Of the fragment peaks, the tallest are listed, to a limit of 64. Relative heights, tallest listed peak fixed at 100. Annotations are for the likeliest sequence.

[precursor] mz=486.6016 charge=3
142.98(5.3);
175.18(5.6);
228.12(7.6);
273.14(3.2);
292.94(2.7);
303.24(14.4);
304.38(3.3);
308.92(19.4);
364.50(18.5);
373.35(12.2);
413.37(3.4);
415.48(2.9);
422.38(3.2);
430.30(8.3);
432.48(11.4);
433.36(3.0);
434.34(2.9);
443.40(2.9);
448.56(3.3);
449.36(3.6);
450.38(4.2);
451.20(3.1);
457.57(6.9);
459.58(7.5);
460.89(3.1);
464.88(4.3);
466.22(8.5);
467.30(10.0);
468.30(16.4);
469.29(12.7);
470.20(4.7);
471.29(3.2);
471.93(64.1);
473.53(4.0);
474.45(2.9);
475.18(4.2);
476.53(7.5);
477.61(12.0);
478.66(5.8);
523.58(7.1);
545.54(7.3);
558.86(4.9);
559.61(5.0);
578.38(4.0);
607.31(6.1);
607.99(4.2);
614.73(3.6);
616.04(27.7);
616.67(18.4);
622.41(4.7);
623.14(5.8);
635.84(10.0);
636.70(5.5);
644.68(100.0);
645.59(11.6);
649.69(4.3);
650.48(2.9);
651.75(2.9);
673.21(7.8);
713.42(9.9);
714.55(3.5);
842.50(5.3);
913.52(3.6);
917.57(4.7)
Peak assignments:
mz,ion
175.18,y1
228.12,b2
303.24,y2
308.92,y5++
364.50,y6-H2O++
373.35,y6++
432.48,y3
433.36,y3 isotope
545.54,y4
558.86,y10++
578.38,b11++
616.04,y11++
644.68,y12++
713.42,b7
714.55,b7 isotope
913.52,b9
917.57,y8
Match: (cam)-IGNAKGDEALEKR 70%

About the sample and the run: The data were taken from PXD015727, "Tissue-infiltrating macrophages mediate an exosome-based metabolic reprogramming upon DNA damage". Taxonomy: Mus musculus. Sample details: run type: fraction series; material: bone marrow-derived macrophage conditioned medium; medium: serum-free medium; time: 24 hours culture; extract: SDS-PAGE gel slices, in-gel trypsin digest. For digestion, trypsin was used. Run on LTQ Orbitrap. The fragment scans are low resolution (about ±0.5 m/z).